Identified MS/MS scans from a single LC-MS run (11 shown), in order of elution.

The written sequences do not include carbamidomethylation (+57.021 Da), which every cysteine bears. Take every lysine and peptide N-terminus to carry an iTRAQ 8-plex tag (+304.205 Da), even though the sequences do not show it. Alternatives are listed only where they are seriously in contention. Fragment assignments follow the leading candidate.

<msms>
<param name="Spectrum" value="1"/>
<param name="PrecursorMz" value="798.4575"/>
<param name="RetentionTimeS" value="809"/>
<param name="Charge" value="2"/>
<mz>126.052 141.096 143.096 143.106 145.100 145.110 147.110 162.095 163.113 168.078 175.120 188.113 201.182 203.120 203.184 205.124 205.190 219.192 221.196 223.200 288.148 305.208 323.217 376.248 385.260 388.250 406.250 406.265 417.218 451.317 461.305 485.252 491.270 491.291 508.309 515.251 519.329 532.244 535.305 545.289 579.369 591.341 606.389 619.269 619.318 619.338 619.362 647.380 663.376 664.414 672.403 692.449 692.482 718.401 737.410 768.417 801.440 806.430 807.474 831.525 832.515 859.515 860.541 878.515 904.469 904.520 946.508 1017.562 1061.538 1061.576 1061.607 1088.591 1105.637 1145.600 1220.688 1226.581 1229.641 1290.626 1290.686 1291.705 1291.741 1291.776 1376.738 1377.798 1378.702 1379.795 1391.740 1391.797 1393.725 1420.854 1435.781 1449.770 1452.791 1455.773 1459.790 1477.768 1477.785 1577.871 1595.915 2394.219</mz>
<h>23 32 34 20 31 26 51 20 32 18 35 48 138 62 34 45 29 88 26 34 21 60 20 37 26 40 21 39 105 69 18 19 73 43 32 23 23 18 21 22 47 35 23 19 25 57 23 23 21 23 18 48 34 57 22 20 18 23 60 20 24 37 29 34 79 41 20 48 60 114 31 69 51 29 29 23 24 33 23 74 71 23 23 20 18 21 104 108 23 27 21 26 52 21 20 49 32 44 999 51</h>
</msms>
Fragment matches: 305.208 intact tag | 376.248 b1+ | 451.317 y1+ | 491.270 b2+ | 579.369 y3+ | 591.341 a3+ | 619.338 b3+ | 692.449 y4+ | 718.401 b4+ | 807.474 y5+ | 878.515 y6+ | 904.469 b6+ | 1017.562 b7+ | 1088.591 b8+ | 1105.637 y8+ | 1145.600 b9+ | 1220.688 y9+ | 1595.915 p+
Putative IDs:
- ADQVADIAGK [0.99]

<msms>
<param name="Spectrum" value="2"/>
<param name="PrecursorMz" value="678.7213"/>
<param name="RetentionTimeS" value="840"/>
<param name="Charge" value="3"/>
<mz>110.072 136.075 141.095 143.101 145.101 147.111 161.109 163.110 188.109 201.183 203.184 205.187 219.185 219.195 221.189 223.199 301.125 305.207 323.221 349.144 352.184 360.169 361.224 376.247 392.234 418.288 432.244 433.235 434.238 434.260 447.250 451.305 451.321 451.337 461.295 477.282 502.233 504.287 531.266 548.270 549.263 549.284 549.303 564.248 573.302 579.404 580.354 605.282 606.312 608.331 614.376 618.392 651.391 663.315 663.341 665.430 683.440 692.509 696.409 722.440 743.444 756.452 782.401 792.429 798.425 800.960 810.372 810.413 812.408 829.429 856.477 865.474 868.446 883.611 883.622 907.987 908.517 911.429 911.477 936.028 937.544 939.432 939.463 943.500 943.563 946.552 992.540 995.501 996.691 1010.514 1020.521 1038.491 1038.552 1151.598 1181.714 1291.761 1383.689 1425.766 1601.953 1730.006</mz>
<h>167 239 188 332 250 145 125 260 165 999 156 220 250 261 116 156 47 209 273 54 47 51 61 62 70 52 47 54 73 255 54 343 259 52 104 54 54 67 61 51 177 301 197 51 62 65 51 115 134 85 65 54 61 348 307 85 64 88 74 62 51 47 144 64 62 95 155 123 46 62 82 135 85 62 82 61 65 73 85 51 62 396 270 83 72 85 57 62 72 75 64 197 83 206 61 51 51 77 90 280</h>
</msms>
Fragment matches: 434.260 b1+ | 451.321 y1+ | 531.266 b2-H2O+ | 549.284 b2+ | 606.312 b3+ | 663.315 b4+ | 883.622 y2+ | 939.432 b6+ | 996.691 y3+ | 1010.514 a7+ | 1038.491 b7+ | 1151.598 b8+
Putative IDs:
- EDGGFEVIKK [0.99]

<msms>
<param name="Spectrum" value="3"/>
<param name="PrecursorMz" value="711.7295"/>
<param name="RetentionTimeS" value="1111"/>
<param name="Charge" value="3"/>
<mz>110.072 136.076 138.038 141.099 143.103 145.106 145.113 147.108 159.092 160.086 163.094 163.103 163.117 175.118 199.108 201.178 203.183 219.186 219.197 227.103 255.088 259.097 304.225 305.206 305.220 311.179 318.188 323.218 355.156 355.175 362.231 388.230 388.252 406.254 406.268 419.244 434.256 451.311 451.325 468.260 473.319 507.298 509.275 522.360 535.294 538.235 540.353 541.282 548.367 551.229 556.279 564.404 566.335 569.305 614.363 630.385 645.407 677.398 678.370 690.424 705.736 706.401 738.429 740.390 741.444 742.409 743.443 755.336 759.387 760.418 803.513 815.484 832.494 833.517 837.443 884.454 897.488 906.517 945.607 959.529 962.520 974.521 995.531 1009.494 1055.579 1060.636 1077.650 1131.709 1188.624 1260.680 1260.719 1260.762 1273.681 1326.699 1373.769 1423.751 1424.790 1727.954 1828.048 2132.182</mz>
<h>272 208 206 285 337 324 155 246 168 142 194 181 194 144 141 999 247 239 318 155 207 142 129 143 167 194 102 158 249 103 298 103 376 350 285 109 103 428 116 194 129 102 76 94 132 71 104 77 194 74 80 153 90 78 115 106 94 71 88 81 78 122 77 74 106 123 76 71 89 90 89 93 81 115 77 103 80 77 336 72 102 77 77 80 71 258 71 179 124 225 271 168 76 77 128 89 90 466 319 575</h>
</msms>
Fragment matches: 406.254 b1+ | 451.325 y1+ | 473.319 y5++ | 548.367 y2+ | 566.335 y7++ | 705.736 p-H2O+++ | 742.409 b4-H2O+ | 760.418 b4+ | 945.607 y5+ | 1055.579 b7-H2O+ | 1060.636 y6+ | 1188.624 b8+ | 1260.719 y8+ | 1727.954 y12+
Putative IDs:
- TPEQIEADIQRPK [0.99]

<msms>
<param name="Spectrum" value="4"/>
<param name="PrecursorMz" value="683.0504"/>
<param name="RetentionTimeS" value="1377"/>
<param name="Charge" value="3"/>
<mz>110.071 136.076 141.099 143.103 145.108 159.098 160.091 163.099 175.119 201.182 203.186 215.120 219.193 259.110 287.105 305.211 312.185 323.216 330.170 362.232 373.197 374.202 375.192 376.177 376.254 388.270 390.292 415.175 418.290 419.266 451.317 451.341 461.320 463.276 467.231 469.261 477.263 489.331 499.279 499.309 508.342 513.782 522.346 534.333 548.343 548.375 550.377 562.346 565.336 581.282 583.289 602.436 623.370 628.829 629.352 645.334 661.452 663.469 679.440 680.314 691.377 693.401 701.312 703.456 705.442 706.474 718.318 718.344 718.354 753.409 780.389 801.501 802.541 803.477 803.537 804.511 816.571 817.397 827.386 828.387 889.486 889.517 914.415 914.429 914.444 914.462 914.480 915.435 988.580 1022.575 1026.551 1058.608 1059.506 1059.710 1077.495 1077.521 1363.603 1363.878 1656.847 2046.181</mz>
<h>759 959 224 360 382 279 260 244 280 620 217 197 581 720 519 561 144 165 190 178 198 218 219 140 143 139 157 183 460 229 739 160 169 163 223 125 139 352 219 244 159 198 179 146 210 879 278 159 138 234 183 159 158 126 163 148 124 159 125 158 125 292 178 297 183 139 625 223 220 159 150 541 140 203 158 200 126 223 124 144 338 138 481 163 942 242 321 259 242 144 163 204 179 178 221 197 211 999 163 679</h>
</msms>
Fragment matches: 110.071 immonium H | 305.211 intact tag | 451.317 y1+ | 461.320 b1+ | 513.782 b6++ | 550.377 y2+ | 628.829 b8++ | 663.469 y3+ | 889.517 b5+ | 1026.551 b6+
Putative IDs:
- REGLEHMVQLVK [0.90]

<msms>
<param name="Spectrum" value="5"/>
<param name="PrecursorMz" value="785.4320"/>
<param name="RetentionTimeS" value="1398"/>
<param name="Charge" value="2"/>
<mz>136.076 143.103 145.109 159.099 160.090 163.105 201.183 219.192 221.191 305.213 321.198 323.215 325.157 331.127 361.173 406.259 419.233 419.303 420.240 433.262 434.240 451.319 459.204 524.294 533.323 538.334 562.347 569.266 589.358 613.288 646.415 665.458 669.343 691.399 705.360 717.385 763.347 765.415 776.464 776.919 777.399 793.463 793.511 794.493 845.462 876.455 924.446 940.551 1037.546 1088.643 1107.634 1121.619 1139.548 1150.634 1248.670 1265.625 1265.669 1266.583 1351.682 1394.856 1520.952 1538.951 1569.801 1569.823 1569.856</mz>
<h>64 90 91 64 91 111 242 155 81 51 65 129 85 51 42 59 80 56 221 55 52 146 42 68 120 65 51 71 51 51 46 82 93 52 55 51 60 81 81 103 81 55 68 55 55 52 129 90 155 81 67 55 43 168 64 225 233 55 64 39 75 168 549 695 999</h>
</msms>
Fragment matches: 305.213 intact tag | 420.240 b1+ | 533.323 b2+ | 646.415 b3+ | 776.919 p-NH3++ | 777.399 y7+ | 793.463 b4+ | 924.446 y8+ | 1037.546 y9+ | 1150.634 y10+ | 1569.856 p+
Putative IDs:
- DILFNSVQSSR [0.90]

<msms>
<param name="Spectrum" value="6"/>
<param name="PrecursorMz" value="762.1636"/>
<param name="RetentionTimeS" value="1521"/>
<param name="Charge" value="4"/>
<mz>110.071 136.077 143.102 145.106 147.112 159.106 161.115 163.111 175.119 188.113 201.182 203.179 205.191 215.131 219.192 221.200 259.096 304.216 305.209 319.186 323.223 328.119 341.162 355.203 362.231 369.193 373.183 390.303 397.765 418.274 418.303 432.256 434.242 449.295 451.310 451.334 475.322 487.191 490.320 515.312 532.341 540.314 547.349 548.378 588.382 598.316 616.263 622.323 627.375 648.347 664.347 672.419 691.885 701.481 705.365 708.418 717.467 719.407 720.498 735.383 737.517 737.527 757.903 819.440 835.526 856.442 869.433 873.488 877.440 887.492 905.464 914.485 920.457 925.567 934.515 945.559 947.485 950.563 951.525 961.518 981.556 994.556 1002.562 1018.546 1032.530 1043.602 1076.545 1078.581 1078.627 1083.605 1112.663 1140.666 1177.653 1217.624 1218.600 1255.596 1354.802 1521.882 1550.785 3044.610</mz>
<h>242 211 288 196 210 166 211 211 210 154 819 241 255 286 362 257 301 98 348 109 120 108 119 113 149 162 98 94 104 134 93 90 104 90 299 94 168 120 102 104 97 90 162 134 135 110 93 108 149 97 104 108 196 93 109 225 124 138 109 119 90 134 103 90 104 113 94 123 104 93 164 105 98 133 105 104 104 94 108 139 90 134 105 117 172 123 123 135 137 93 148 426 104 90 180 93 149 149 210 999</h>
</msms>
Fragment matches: 175.119 y1+ | 304.216 y2++ | 397.765 b2++ | 418.274 y4++ | 598.316 y12+++ | 627.375 b6++ | 720.498 y3+ | 737.517 b1+ | 757.903 p-NH3++++ | 835.526 y4+ | 925.567 b3+ | 950.563 y5+ | 1078.627 y6+ | 1112.663 a5+ | 1140.666 b5+ | 1550.785 y10+
Putative IDs:
- KGMSQLELEDEVQDDLKR [0.90]

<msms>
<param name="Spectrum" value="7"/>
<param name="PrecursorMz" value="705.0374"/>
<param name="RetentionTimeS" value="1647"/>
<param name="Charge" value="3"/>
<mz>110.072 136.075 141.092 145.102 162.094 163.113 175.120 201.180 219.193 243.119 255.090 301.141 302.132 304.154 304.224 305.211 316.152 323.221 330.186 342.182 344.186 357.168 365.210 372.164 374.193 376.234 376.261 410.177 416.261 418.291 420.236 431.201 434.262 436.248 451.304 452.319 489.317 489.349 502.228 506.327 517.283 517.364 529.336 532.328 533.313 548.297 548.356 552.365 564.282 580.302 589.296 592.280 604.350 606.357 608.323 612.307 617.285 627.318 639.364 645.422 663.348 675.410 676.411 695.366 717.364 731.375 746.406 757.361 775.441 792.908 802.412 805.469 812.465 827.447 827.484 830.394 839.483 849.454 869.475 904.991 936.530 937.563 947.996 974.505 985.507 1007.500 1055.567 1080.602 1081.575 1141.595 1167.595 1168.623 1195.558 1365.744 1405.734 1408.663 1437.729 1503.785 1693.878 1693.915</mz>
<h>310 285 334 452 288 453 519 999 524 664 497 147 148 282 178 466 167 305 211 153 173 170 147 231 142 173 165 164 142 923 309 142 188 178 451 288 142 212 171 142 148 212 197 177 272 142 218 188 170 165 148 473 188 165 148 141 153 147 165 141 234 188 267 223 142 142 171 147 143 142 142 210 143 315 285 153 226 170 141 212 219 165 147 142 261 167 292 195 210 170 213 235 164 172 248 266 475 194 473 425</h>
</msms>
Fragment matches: 136.075 immonium Y | 175.120 y1+ | 305.211 intact tag | 416.261 y4+ | 420.236 b1+ | 517.283 b7++ | 529.336 y5+ | 580.302 b9-H2O++ | 592.280 b3+ | 676.411 y6+ | 731.375 b4-NH3+ | 792.908 b12++ | 839.483 y7+ | 849.454 b13++ | 936.530 y8+ | 1080.602 y10+ | 1167.595 y11+ | 1365.744 y13+ | 1437.729 b11+ | 1693.915 y16+
Putative IDs:
- DGDRVVSGSPYFLGAIR [0.99]

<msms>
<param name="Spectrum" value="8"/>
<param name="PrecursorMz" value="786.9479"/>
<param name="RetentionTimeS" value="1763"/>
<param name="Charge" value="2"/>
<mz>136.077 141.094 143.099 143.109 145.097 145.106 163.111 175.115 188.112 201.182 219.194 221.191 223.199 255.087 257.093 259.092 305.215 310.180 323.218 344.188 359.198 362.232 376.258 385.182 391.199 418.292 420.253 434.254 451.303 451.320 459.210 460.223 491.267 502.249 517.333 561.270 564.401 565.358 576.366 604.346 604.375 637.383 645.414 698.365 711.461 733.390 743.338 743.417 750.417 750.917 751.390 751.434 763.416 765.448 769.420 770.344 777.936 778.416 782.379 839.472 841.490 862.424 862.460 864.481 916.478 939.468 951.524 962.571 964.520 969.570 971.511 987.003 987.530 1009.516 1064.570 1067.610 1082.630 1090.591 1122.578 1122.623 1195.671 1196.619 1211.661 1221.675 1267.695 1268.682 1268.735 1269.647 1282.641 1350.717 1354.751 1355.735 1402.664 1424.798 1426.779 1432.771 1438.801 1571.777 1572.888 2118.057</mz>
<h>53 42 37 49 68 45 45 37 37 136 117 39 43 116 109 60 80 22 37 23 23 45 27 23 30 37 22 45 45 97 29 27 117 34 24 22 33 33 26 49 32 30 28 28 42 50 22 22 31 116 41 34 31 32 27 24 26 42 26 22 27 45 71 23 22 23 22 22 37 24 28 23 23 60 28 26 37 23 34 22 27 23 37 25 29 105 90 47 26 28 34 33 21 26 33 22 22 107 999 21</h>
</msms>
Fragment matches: 362.232 b1+ | 451.320 y1+ | 491.267 b2+ | 564.401 y2+ | 576.366 a3+ | 604.346 b3+ | 711.461 y3+ | 733.390 b4+ | 777.936 p-H2O++ | 862.460 b5+ | 951.524 y5-H2O+ | 969.570 y5+ | 1009.516 b6+ | 1082.630 y6+ | 1122.578 b7+ | 1211.661 y7+ | 1572.888 p+
Putative IDs:
- GEIEEFLK [0.90]

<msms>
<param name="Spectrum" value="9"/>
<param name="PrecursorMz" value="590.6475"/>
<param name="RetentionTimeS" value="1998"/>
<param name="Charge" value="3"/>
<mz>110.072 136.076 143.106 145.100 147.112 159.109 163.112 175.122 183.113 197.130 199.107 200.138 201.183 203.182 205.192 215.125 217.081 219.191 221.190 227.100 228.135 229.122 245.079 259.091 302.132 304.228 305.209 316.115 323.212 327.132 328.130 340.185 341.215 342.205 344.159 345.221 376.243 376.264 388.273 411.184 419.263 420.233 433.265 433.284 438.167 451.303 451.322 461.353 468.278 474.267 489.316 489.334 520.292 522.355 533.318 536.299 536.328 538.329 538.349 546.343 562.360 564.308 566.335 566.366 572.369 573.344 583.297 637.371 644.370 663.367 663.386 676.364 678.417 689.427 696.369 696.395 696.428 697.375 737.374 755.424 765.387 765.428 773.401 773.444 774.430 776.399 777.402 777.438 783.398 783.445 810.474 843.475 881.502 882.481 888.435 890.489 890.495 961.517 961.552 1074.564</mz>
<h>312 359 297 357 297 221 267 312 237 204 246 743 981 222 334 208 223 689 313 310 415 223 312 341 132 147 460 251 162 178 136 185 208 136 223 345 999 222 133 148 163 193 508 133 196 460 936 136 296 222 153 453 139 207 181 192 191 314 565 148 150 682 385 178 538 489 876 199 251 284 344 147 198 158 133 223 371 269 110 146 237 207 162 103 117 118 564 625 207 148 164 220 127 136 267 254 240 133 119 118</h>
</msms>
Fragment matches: 136.076 immonium Y | 175.122 y1+ | 229.122 y4-NH3++ | 305.209 intact tag | 345.221 y3+ | 468.278 b1+ | 474.267 y4+ | 573.344 y5+ | 583.297 b2+ | 644.370 y6+ | 696.395 b3+ | 773.401 y7+ | 882.481 b5+ | 888.435 y8+
Putative IDs:
- YDLSVDEAVELGR [0.90]

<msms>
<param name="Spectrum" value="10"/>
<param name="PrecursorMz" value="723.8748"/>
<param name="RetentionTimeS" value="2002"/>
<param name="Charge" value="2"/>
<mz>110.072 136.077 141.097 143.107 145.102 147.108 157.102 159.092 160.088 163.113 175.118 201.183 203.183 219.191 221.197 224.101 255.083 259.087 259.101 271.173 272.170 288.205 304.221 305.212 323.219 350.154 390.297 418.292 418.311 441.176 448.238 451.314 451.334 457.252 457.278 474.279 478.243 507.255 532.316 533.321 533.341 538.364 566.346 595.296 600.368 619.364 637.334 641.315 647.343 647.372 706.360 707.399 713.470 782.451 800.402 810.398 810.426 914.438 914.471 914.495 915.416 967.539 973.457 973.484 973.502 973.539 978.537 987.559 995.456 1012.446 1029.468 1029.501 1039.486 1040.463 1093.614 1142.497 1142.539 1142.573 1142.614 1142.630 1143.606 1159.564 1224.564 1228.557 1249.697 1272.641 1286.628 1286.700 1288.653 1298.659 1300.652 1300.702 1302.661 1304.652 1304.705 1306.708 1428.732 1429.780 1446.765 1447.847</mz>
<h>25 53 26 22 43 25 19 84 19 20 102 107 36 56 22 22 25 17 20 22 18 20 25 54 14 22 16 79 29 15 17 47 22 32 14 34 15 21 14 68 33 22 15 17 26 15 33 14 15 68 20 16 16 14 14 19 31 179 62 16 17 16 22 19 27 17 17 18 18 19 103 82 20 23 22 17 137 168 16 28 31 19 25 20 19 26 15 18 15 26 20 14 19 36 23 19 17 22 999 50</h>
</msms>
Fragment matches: 136.077 immonium Y | 159.092 immonium W | 175.118 y1+ | 271.173 y2-NH3+ | 288.205 y2+ | 305.212 intact tag | 390.297 a1+ | 418.292 b1+ | 441.176 int. NYY | 457.252 y3-NH3+ | 474.279 y3+ | 533.321 b2+ | 619.364 a3+ | 637.334 y4+ | 647.372 b3+ | 800.402 y5+ | 810.426 b4+ | 914.438 y6+ | 973.502 b5+ | 1012.446 y7-NH3+ | 1029.468 y7+ | 1142.539 b6-NH3+ | 1159.564 b6+ | 1272.641 b7+ | 1446.765 p+
Putative IDs:
- IDNYYWLR [0.99]

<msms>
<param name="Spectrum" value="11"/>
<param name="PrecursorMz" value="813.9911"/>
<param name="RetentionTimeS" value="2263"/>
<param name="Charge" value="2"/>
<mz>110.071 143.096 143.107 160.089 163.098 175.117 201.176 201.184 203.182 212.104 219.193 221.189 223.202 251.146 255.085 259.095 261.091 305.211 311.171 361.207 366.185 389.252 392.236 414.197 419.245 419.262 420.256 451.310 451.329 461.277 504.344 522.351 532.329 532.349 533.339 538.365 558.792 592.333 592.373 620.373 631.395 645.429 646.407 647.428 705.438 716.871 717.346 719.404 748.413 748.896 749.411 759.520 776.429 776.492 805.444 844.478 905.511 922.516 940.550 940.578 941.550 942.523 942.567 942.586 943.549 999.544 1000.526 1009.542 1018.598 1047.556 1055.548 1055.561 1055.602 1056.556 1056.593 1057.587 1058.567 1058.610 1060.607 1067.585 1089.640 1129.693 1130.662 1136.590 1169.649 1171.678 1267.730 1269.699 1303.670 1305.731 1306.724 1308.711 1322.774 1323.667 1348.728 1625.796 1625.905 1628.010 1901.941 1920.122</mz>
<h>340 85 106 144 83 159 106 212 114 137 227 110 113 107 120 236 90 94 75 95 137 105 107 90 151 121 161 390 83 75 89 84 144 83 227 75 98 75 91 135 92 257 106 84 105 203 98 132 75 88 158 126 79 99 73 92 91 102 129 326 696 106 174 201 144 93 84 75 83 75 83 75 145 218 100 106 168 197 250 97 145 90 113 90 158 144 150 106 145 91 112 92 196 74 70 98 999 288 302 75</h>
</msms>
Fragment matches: 305.211 intact tag | 392.236 b1+ | 451.310 y1+ | 705.438 b4+ | 776.492 b5+ | 905.511 b6+ | 1018.598 b7+ | 1089.640 b8+
Putative IDs:
- SSLLAELASK [0.90]

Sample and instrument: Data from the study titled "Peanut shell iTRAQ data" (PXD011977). Species sampled: Arachis hypogaea. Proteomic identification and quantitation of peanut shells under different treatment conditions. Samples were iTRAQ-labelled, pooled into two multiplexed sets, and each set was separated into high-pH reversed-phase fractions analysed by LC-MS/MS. The protease used was trypsin. Note that the instrument was TripleTOF 5600.